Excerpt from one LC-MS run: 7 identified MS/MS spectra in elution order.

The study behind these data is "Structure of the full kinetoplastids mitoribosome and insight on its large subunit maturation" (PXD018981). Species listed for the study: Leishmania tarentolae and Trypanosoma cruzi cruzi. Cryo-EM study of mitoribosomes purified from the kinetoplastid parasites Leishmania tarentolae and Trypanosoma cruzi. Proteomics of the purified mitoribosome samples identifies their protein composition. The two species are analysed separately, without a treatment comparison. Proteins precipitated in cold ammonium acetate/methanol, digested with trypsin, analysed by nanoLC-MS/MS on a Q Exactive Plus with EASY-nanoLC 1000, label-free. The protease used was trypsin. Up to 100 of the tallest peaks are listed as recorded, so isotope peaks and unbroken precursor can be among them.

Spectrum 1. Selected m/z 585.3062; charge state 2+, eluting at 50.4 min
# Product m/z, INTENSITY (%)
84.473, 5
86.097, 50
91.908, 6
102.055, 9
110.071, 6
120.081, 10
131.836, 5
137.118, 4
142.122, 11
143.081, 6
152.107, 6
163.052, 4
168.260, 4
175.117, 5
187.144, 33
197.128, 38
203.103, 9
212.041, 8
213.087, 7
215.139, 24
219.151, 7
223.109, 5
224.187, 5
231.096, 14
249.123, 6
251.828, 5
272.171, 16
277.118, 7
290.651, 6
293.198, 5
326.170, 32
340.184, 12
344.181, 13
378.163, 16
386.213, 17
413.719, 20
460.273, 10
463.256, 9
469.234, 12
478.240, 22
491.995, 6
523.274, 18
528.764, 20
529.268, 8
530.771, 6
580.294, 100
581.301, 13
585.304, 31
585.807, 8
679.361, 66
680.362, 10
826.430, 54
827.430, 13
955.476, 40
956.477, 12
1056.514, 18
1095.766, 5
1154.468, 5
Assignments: y1 175.117, y2 272.171, y3 386.213, y4 523.274, y5 580.294, y5^2 290.651, y6 679.361, y6^2 340.184, y7 826.430, y7^2 413.719, y8 955.476, y8^2 478.240, y9 1056.514, y9^2 528.764, b2 215.139, b3 344.181, y8-H2O^2 469.234, b2-H2O 197.128, b3-H2O 326.170, a2 187.144, parent^2 585.304, internal-TE-CO 203.103, internal-TE-H2O 213.087, internal-TE 231.096, internal-EF-CO 249.123, internal-EF 277.118, internal-TEF 378.163, imm. L/I 86.097, imm. E 102.055, imm. H 110.071, imm. F 120.081, y9^2 M+1 529.268, y5 M+1 581.301, parent^2 M+1 585.807, y6 M+1 680.362, y7 M+1 827.430, y8 M+1 956.477
Match: LTEFVGHNPR
Estimated probability: 99%

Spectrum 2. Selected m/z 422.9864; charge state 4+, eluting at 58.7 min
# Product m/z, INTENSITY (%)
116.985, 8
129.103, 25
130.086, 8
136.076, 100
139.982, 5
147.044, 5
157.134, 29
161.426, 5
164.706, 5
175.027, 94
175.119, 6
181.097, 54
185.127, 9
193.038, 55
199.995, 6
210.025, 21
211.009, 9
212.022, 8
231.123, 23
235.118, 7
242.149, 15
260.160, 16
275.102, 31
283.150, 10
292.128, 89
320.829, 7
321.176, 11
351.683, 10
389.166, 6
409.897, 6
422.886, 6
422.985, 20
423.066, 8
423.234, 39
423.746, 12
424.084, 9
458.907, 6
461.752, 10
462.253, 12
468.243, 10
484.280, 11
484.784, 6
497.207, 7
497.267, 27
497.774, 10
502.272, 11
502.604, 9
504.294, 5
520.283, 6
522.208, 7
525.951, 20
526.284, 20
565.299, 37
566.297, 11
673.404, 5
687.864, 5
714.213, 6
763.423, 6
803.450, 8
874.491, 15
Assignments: y3 321.176, y4 468.243, y5 565.299, y5^2 283.150, y6^2 351.683, y12^3 502.272, y13^3 525.951, b2 185.127, y1-H2O 129.103, y1-NH3 130.086, a2 157.134, parent^4 422.985, internal-AIYR 504.294, imm. Y 136.076, parent^4 M+1 423.234, y12^3 M+1 502.604, y13^3 M+1 526.284
Match: IAIYRNQKHPFSSK
Estimated probability: 90%

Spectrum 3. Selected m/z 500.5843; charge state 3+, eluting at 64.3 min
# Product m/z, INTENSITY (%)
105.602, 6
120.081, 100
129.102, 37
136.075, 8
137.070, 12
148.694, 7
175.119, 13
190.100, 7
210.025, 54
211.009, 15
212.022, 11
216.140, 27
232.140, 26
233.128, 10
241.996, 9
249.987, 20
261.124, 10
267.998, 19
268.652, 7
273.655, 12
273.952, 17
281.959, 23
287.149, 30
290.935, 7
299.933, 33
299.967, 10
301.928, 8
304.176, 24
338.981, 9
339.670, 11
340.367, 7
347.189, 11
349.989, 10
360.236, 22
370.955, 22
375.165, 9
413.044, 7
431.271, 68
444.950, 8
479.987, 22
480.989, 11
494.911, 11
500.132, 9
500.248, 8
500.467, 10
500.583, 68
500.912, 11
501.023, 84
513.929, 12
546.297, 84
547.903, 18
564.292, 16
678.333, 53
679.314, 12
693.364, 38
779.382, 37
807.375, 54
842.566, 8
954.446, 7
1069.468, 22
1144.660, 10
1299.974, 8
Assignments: y1 175.119, y2 232.140, y3 360.236, y4 431.271, y4^2 216.140, y5 546.297, y5^2 273.655, y6 693.364, y6^2 347.189, b2 304.176, b4 564.292, b5 678.333, b5^2 339.670, b6 807.375, b7 954.446, b8 1069.468, b2-NH3 287.149, a6 779.382, parent-NH3^3 494.911, parent^3 500.583, internal-PY-CO 233.128, internal-PY 261.124, internal-PYN 375.165, imm. F 120.081, imm. Y 136.075, parent^3 M+1 500.912
Match: FRPYNEFDAKGR
Estimated probability: 99%

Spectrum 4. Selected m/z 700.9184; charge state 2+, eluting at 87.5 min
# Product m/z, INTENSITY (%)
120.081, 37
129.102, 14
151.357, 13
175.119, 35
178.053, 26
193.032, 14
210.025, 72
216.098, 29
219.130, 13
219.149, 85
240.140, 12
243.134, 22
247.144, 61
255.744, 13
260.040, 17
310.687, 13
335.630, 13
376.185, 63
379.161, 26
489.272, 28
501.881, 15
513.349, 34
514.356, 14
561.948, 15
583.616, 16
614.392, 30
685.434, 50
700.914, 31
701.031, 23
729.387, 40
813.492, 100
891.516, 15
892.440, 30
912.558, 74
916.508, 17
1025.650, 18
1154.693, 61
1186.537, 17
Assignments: y1 175.119, y4 513.349, y5 614.392, y6 685.434, y7 813.492, y8 912.558, y9 1025.650, y10 1154.693, b2 247.144, b3 376.185, b4 489.272, a2 219.149, parent^2 700.914, internal-EL 243.134, imm. F 120.081, y4 M+1 514.356
Match: FVELVQATPLKR
Estimated probability: 99%

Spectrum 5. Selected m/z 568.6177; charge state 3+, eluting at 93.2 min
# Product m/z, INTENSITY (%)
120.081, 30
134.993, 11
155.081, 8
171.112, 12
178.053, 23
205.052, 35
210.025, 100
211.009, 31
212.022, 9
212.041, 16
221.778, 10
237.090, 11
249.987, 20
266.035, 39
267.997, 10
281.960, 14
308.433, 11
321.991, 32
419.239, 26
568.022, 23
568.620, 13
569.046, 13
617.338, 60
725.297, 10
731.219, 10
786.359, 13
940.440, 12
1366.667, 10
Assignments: y3 419.239, y5 617.338, b2 171.112, b7 786.359, b9 940.440, imm. F 120.081
Match: VADKQDEPGFPTPFR
Estimated probability: 90%

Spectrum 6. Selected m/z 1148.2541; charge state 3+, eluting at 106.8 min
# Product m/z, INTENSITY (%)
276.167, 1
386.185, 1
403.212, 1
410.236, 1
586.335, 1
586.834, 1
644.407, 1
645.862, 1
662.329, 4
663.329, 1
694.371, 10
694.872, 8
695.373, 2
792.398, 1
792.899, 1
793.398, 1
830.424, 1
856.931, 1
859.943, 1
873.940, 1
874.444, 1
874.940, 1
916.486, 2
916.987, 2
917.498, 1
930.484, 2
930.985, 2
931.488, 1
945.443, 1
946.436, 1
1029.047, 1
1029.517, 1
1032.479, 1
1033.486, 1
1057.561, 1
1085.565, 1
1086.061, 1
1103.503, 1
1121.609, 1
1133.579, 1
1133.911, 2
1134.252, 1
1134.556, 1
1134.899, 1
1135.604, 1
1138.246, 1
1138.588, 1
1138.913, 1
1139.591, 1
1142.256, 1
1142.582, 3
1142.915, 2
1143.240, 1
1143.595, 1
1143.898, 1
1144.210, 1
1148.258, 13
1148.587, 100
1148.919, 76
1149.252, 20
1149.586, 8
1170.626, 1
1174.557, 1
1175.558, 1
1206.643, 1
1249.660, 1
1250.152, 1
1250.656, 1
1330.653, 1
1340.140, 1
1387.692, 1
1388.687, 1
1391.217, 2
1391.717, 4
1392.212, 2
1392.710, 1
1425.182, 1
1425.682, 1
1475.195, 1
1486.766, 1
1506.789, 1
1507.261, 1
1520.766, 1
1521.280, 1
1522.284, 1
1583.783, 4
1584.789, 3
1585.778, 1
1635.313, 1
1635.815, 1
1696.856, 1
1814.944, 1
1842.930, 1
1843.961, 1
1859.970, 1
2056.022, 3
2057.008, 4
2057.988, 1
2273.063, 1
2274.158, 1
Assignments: y3 403.212, y6 662.329, y9 945.443, y10 1032.479, y11 1103.503, y12 1174.557, y14 1330.653, y17 1583.783, y17^2 792.398, y18 1696.856, y23 2056.022, b5 644.407, b10^2 586.335, b12^2 694.371, b16^2 830.424, b17^2 873.940, b18 1859.970, b18^2 930.484, b22^2 1085.565, b24^2 1170.626, b26^2 1249.660, b29^2 1391.217, b32^2 1520.766, y3-NH3 386.185, b18-NH3 1842.930, parent-H2O^3 1142.256, parent-NH3^3 1142.582, parent^3 1148.258, b10^2 M+1 586.834, y6 M+1 663.329, b12^2 M+1 694.872, b12^2 M+2 695.373, y17^2 M+1 792.899, y17^2 M+2 793.398, b17^2 M+1 874.444, b17^2 M+2 874.940, b18^2 M+1 930.985, b18^2 M+2 931.488, y10 M+1 1033.486, b22^2 M+1 1086.061, parent-NH3^3 M+1 1142.915, parent-NH3^3 M+2 1143.240, y12 M+1 1175.558, b26^2 M+1 1250.152, b26^2 M+2 1250.656, b29^2 M+1 1391.717, b29^2 M+2 1392.212, b29^2 M+3 1392.710, b32^2 M+1 1521.280, y17 M+1 1584.789
Match: AIFRRPTLSETDGGSASIPVGGVAASPADTSAPMR
Estimated probability: 99%

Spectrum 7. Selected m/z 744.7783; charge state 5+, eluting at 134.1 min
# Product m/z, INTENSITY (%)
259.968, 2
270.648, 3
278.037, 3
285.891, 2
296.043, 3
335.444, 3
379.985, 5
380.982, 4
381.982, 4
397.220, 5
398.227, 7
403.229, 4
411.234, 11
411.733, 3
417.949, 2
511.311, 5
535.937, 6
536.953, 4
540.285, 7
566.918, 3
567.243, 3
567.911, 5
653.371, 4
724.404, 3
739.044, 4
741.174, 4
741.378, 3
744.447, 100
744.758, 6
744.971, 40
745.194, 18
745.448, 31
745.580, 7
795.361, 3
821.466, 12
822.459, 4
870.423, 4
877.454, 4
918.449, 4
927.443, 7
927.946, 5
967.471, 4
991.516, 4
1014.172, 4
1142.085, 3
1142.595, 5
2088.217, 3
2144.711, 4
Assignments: y3 403.229, y4 540.285, y4^2 270.648, y5 653.371, y6 724.404, y7 821.466, y7^2 411.234, y14^2 877.454, y16^2 991.516, y19^2 1142.085, y26^3 1014.172, b5 567.243, b7 795.361, b17^2 927.443, b17-H2O^2 918.449, parent-H2O^5 741.174, parent-NH3^5 741.378, y7^2 M+1 411.733, b17^2 M+1 927.946, y19^2 M+1 1142.595
Match: HAQETLDEVSKAQGMLDLFERQPQFPAIHIDR
Estimated probability: 90%